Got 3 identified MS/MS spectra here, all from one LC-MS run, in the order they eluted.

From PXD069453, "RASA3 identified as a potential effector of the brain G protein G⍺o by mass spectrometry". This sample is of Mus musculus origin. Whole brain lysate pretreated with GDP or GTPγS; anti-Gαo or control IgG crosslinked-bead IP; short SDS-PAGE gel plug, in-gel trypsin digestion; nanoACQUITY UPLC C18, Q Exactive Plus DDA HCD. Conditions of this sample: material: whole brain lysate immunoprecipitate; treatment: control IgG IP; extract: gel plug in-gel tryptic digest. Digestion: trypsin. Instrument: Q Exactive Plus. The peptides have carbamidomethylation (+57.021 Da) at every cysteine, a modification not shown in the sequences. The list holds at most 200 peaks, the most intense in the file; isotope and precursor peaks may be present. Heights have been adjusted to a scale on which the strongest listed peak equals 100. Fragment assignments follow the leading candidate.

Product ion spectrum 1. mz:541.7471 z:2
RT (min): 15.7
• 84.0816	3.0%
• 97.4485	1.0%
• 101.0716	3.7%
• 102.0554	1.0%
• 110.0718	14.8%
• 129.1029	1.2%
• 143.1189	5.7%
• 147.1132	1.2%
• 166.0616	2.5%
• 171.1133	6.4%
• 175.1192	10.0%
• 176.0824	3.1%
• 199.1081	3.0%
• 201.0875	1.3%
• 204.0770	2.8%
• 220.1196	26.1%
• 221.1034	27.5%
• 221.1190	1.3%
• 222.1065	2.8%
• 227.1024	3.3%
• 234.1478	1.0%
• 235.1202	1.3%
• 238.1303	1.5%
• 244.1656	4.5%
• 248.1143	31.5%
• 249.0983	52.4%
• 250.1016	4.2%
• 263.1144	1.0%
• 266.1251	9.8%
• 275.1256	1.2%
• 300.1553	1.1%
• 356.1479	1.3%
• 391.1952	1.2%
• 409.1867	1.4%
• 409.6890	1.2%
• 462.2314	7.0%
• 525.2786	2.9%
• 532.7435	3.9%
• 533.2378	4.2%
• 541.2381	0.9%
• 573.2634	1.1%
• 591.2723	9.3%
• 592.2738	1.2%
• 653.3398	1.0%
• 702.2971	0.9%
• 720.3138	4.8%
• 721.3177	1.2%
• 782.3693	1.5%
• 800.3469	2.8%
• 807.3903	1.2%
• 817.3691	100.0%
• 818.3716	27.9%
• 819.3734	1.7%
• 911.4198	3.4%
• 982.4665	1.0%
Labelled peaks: 175.1192 -> y(1) +R | 391.1952 -> y(3) +SE | 462.2314 -> y(4) +A | 591.2723 -> y(5) +E | 720.3138 -> y(6) +E | 817.3691 -> y(7) +P | 409.1867 -> y(7) 2+ | 266.1251 -> b(2) +QH | 573.2634 -> y(5)-H2O | 800.3469 -> y(7)-NH3 | 248.1143 -> b(2)-H2O | 249.0983 -> b(2)-NH3 | 101.0716 -> a(1) | 238.1303 -> a(2) | 532.7435 -> precursor-H2O 2+ | 533.2378 -> precursor-NH3 2+ | 199.1081 -> internal PE-CO | 201.0875 -> internal EA | 227.1024 -> internal PE | 235.1202 -> internal HP | 356.1479 -> internal PEE | 102.0554 -> imm E | 110.0718 -> imm H | 250.1016 -> b(2)-NH3 isotope | 409.6890 -> y(7) 2+ isotope | 592.2738 -> y(5) isotope | 721.3177 -> y(6) isotope | 818.3716 -> y(7) isotope | 819.3734 -> y(7) 2nd isotope
Top hit: QHPEEASER - high, 99%

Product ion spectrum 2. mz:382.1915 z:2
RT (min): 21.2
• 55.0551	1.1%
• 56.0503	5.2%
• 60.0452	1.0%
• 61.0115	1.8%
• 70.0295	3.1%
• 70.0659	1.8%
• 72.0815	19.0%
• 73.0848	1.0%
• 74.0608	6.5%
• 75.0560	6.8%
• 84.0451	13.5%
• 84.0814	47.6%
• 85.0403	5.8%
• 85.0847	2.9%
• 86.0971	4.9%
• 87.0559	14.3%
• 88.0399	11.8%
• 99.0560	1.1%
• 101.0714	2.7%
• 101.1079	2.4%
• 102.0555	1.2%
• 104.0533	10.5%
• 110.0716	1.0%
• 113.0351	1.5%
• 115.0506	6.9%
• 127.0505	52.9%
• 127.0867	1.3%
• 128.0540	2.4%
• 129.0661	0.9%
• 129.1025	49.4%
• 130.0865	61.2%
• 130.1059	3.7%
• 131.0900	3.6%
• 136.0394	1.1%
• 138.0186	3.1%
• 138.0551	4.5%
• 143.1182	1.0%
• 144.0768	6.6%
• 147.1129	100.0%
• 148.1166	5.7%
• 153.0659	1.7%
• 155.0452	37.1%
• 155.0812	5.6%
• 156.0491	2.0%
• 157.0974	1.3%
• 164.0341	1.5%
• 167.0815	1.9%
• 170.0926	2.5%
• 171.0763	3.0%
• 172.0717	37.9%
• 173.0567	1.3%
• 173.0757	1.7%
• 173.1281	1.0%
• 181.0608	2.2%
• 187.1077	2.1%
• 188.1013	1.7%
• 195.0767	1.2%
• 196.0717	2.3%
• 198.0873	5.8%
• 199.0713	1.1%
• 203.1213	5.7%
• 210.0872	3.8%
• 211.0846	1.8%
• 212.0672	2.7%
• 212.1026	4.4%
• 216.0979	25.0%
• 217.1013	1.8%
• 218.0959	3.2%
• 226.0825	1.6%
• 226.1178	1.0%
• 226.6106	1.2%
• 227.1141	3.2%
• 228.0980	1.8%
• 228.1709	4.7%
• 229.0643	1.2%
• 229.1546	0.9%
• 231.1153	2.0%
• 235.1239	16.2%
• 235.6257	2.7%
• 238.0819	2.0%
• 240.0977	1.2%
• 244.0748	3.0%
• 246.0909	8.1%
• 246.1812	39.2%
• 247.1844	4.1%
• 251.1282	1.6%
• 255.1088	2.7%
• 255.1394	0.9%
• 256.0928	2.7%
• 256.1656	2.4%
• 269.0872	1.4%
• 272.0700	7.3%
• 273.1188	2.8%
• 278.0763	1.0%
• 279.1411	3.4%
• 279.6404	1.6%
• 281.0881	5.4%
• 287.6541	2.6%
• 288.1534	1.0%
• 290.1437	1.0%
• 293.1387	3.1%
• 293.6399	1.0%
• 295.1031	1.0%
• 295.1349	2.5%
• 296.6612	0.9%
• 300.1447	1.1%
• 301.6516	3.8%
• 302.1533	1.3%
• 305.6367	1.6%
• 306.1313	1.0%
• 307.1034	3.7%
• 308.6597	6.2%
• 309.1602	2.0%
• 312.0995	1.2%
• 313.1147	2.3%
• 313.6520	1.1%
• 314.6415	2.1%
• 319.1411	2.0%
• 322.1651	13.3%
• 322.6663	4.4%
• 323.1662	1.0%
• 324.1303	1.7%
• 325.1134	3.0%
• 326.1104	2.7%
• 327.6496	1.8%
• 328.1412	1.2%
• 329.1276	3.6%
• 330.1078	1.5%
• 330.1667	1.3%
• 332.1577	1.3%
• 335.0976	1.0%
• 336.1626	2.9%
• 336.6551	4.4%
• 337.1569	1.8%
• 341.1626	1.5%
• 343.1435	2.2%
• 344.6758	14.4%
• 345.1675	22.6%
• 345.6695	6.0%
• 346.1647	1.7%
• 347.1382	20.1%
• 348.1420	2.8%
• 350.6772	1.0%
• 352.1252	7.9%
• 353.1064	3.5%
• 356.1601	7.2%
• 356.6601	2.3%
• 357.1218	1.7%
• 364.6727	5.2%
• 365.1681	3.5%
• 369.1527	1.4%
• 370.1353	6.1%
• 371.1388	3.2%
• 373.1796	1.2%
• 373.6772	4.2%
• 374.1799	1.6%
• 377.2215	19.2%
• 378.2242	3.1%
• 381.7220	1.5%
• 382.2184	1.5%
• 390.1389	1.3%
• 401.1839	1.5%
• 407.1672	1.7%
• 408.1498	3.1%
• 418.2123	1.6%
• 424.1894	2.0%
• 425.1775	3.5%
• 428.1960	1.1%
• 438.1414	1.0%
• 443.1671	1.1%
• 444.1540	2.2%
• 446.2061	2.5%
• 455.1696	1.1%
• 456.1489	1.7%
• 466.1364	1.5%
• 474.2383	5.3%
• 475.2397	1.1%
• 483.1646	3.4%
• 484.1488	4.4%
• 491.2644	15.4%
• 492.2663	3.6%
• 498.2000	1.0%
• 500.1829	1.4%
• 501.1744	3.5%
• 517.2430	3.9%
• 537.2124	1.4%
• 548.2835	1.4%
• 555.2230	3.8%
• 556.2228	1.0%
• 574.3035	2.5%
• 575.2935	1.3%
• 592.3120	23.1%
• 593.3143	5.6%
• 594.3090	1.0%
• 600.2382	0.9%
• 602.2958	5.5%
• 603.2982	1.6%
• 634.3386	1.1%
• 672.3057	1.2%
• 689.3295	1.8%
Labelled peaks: 147.1129 -> y(1) +K | 246.1812 -> y(2) +V | 377.2215 -> y(3) +M | 491.2644 -> y(4) +N | 592.3120 -> y(5) +T | 296.6612 -> y(5) 2+ | 172.0717 -> b(2) +GN | 273.1188 -> b(3) +T | 129.1025 -> y(1)-H2O | 130.0865 -> y(1)-NH3 | 228.1709 -> y(2)-H2O | 229.1546 -> y(2)-NH3 | 474.2383 -> y(4)-NH3 | 574.3035 -> y(5)-H2O | 287.6541 -> y(5)-H2O 2+ | 689.3295 -> y(6)-NH3 | 344.6758 -> y(6)-H2O 2+ | 345.1675 -> y(6)-NH3 2+ | 155.0452 -> b(2)-NH3 | 255.1088 -> b(3)-H2O | 256.0928 -> b(3)-NH3 | 369.1527 -> b(4)-H2O | 370.1353 -> b(4)-NH3 | 501.1744 -> b(5)-NH3 | 600.2382 -> b(6)-NH3 | 144.0768 -> a(2) | 373.6772 -> precursor-NH3 2+ | 188.1013 -> internal NT-CO | 198.0873 -> internal NT-H2O | 203.1213 -> internal MV-CO | 216.0979 -> internal NT | 218.0959 -> internal NM-CO | 231.1153 -> internal MV | 246.0909 -> internal NM | 329.1276 -> internal TNM-H2O | 347.1382 -> internal TNM | 446.2061 -> internal TNMV | 72.0815 -> imm V | 74.0608 -> imm T | 84.0814 -> imm K-NH3 | 87.0559 -> imm N | 101.1079 -> imm K | 104.0533 -> imm M | 73.0848 -> imm V isotope | 85.0847 -> imm K-NH3 isotope | 130.1059 -> y(1)-H2O isotope | 131.0900 -> y(1)-NH3 isotope | 148.1166 -> y(1) isotope | 156.0491 -> b(2)-NH3 isotope | 173.0757 -> b(2) isotope | 217.1013 -> internal NT isotope | 247.1844 -> y(2) isotope | 288.1534 -> y(5)-H2O 2+ isotope | 345.6695 -> y(6)-NH3 2+ isotope | 348.1420 -> internal TNM isotope | 371.1388 -> b(4)-NH3 isotope | 374.1799 -> precursor-NH3 2+ isotope | 378.2242 -> y(3) isotope | 475.2397 -> y(4)-NH3 isotope | 492.2663 -> y(4) isotope | 593.3143 -> y(5) isotope
Top hit: GNTNMVK - high, 99%

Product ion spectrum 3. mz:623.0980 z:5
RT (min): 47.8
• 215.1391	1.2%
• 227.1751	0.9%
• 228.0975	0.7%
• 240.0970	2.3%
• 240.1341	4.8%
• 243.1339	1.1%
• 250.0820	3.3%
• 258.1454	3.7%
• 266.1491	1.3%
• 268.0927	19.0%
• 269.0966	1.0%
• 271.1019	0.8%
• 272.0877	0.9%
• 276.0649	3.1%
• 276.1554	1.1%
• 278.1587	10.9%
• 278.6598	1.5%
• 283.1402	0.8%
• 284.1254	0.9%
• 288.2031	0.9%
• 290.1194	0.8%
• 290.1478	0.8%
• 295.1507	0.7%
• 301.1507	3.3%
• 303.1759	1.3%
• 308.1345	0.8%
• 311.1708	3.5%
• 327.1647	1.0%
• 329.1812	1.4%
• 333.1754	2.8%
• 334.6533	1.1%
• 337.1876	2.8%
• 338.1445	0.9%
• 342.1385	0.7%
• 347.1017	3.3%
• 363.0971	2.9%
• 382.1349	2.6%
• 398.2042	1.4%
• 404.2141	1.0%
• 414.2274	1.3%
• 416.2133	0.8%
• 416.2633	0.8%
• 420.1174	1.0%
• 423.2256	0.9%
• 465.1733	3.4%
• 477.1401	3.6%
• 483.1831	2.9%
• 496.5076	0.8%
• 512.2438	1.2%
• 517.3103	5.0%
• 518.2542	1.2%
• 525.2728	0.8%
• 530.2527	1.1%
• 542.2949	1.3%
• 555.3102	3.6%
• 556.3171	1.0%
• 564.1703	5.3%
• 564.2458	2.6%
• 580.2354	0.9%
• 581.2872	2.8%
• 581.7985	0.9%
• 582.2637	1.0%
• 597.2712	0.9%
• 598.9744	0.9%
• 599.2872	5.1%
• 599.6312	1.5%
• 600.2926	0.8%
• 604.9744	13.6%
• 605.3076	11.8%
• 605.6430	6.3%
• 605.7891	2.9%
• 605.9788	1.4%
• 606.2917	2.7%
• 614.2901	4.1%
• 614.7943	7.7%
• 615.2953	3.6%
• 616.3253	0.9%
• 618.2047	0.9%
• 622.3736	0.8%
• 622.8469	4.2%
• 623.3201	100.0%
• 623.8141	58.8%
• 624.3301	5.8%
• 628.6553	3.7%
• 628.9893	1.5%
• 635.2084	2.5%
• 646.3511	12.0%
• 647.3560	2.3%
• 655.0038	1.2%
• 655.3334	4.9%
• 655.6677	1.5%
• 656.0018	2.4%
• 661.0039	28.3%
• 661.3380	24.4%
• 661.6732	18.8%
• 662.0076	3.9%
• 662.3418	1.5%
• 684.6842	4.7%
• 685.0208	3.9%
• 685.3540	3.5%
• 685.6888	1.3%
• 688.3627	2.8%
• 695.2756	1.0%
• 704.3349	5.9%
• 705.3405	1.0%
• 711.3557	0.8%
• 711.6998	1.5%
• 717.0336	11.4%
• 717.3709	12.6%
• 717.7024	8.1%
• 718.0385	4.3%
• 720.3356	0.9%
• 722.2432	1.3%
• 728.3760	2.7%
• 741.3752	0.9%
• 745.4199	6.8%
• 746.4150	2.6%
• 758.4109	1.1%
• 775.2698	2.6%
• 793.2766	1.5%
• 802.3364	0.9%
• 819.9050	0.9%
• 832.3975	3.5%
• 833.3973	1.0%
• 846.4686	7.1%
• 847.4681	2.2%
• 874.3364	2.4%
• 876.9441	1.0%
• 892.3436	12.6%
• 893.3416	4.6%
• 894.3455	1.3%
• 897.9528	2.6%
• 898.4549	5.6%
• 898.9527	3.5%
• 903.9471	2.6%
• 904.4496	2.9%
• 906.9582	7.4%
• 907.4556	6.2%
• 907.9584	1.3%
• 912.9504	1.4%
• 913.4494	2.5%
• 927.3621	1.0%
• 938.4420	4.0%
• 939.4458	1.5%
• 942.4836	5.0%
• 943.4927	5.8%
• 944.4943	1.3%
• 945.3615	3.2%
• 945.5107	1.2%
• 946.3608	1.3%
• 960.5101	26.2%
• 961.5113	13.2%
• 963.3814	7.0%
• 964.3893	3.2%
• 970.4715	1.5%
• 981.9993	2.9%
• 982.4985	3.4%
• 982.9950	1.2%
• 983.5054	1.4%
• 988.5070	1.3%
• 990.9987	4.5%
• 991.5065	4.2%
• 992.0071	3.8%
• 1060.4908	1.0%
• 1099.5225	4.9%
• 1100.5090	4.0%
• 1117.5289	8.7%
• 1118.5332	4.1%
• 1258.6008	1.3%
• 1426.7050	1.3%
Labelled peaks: 555.3102 -> y(4) | 278.1587 -> y(4) 2+ | 906.9582 -> y(15) 2+ | 604.9744 -> y(15) 3+ | 942.4836 -> y(16) 2+ +A | 628.6553 -> y(16) 3+ | 990.9987 -> y(17) 2+ +P | 661.0039 -> y(17) 3+ | 684.6842 -> y(18) 3+ +A | 717.0336 -> y(19) 3+ +P | 832.3975 -> y(22) 3+ +CDA | 258.1454 -> b(3) +VAS | 329.1812 -> b(4) +A | 416.2133 -> b(5) +S | 530.2527 -> b(7) +GG | 892.3436 -> b(10) +SCD | 963.3814 -> b(11) +A | 897.9528 -> y(15)-H2O 2+ | 981.9993 -> y(17)-H2O 2+ | 240.1341 -> b(3)-H2O | 311.1708 -> b(4)-H2O | 398.2042 -> b(5)-H2O | 512.2438 -> b(7)-H2O | 874.3364 -> b(10)-H2O | 266.1491 -> internal PAP | 276.0649 -> internal CD | 284.1254 -> internal DAP | 337.1876 -> internal APAP | 347.1017 -> internal CDA | 363.0971 -> internal SCD | 420.1174 -> internal GSCD | 278.6598 -> y(4) 2+ isotope | 556.3171 -> y(4) isotope | 605.3076 -> y(15) 3+ isotope | 605.6430 -> y(15) 3+ 2nd isotope | 605.9788 -> y(15) 3+ 3rd isotope | 628.9893 -> y(16) 3+ isotope | 661.3380 -> y(17) 3+ isotope | 661.6732 -> y(17) 3+ 2nd isotope | 662.0076 -> y(17) 3+ 3rd isotope | 685.0208 -> y(18) 3+ isotope | 685.3540 -> y(18) 3+ 2nd isotope | 685.6888 -> y(18) 3+ 3rd isotope | 717.3709 -> y(19) 3+ isotope | 717.7024 -> y(19) 3+ 2nd isotope | 718.0385 -> y(19) 3+ 3rd isotope | 893.3416 -> b(10) isotope | 894.3455 -> b(10) 2nd isotope | 907.4556 -> y(15) 2+ isotope | 907.9584 -> y(15) 2+ 2nd isotope | 964.3893 -> b(11) isotope | 982.4985 -> y(17)-H2O 2+ isotope | 982.9950 -> y(17)-H2O 2+ 2nd isotope | 983.5054 -> y(17)-H2O 2+ 3rd isotope | 991.5065 -> y(17) 2+ isotope | 992.0071 -> y(17) 2+ 2nd isotope
Top hit: VASASGGSCDAPAPAPFNHRPGSHLDSHRR - fairly high, 90%